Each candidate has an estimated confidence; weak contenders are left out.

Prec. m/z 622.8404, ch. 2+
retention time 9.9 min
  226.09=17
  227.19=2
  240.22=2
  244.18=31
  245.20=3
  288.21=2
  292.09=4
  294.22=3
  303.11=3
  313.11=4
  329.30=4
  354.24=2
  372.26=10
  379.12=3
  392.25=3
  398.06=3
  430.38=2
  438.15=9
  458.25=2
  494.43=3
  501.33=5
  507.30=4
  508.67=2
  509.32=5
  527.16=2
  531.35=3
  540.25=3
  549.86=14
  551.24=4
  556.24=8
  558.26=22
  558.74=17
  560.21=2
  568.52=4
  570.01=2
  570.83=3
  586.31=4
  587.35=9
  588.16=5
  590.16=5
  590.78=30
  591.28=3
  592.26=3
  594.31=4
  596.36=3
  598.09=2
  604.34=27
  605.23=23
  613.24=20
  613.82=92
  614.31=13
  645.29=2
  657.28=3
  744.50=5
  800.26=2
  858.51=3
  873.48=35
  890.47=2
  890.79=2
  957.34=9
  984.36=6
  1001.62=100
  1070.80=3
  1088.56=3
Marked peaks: b8 at 1001.62; precursor-H2O²⁺ at 613.82; b7 at 873.48; y2 at 244.18; y2-H2O at 226.09; b9²⁺ at 549.86; y3 at 372.26; b6 at 744.50; y9 at 1088.56; b5 at 657.28; y3-H2O at 354.24
Ranking:
#1 RLQMQSEKPK (prob. 99%)
Chemical formula: C52H93N17O16S
Theoretical neutral mass: 1243.6707 Da
Observed mass: 1243.666 Da
Order not fixed by the main ion series: L2-Q5

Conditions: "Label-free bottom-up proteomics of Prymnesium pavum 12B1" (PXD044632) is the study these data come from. The sample was obtained from Prymnesium parvum. Recorded for this sample: strain: 12B1; material: lyophilized cell pellet; extract: tryptic peptides (urea/SDS lysate). Proteolytic enzyme: trypsin. Peptides were fragmented with CID and the spectra were recorded on Orbitrap Fusion. Expect fragment mass errors of up to 0.5 m/z.